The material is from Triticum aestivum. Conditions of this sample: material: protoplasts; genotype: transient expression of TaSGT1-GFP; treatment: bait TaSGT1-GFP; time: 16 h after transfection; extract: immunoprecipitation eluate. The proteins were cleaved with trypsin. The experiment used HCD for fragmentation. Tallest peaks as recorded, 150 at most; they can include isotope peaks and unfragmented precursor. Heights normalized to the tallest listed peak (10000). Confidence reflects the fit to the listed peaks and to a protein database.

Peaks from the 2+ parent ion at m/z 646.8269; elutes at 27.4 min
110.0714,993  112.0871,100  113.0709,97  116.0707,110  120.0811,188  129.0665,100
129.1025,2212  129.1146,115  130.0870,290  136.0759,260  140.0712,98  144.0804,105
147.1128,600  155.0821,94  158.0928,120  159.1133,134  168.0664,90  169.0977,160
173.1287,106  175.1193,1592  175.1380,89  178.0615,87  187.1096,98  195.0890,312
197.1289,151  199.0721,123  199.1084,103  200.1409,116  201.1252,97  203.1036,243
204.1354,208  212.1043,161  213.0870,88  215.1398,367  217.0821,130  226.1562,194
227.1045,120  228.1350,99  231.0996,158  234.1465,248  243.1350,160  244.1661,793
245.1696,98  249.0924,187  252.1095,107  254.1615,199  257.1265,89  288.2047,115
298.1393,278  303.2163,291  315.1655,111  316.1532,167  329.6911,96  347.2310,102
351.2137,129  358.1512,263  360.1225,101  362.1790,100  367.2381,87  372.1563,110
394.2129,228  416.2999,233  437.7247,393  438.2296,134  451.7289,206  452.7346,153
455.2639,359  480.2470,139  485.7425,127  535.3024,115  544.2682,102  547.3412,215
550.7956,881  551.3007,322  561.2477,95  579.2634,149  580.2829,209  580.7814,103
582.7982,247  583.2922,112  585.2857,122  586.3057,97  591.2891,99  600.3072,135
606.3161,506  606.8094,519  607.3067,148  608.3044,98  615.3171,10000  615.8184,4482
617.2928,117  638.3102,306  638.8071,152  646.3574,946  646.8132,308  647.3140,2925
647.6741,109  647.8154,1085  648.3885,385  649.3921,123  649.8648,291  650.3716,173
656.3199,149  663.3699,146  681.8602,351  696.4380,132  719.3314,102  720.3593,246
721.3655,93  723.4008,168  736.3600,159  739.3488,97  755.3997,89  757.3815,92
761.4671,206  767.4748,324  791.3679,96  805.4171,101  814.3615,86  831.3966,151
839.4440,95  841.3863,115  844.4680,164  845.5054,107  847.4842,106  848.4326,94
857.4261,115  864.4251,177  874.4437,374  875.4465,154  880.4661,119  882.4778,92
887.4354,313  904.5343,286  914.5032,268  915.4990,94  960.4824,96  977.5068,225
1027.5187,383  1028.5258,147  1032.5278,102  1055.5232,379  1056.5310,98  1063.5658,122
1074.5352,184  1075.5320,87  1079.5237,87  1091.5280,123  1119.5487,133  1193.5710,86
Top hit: VSELQQQFEGK [probable, 90%]
Modified residues: none
Elemental formula: C56H89N15O20
Error: -1.2 ppm
Bond coverage: 9 of 10
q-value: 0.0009
Precursor neutral mass: 1291.639 Da
Order taken from the database: none
Fragment annotation: 120.0811 imm F, 129.1025 y1-H2O, 130.0870 y1-NH3, 147.1128 y1, 159.1133 a2, 169.0977 b2-H2O, 187.1096 b2, 204.1354 y2, 298.1393 b3-H2O, 315.1655 y3-H2O, 316.1532 b3, 480.2470 y4, 638.3102 prec-NH3^2+, 638.8071 prec-NH3^2+ isotope, 719.3314 y6-NH3, 736.3600 y6, 864.4251 y7, 960.4824 b8, 977.5068 y8, 1193.5710 y10
Probable second peptide in the scan: DGMKFPDM(ox)VHALKPNPK (3+, m/z 647.66): 244.1661 y2, 455.2639 y4, 579.2634 b5, 696.4380 y6, 767.4748 y7, 904.5343 y8